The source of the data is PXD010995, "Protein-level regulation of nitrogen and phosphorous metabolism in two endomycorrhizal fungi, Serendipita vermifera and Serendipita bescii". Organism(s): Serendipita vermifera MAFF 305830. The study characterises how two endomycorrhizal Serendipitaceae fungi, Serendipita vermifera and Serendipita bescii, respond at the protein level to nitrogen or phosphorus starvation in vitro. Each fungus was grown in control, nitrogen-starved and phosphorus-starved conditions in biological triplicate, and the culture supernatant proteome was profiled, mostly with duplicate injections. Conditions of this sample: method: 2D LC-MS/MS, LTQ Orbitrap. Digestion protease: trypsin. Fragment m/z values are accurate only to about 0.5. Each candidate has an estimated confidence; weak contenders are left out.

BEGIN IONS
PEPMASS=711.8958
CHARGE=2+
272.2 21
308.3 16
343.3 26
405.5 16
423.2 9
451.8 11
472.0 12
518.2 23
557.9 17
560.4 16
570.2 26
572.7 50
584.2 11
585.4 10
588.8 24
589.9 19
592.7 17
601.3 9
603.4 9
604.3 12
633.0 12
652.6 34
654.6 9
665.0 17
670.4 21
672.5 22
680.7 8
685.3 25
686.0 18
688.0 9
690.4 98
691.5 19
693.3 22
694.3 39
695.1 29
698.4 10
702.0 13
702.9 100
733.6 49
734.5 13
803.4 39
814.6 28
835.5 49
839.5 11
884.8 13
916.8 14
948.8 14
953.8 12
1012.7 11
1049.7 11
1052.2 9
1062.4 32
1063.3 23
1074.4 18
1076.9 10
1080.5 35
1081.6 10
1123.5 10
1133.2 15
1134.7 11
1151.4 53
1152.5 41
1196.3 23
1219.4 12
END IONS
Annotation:
272.2,y(2)+
343.3,y(3)+
560.4,a(5)+
672.5,y(6)+
702.9,prec-H2O++
835.5,y(7)+
1049.7,y(9)+
1080.5,b(9)+
1081.6,b(9)+ 13C
ID: IIFTLYDDVAPR (confidence 0.90)
PTMs: none; Chemical formula: C67H103N15O19; Precursor error: +15.2 ppm; Bond coverage: 5 of 11; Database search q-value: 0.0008; Precursor neutral mass: 1421.777 Da; Residues whose order the peaks leave open: I1-F3, T4-L5, D7-V9, P11-R12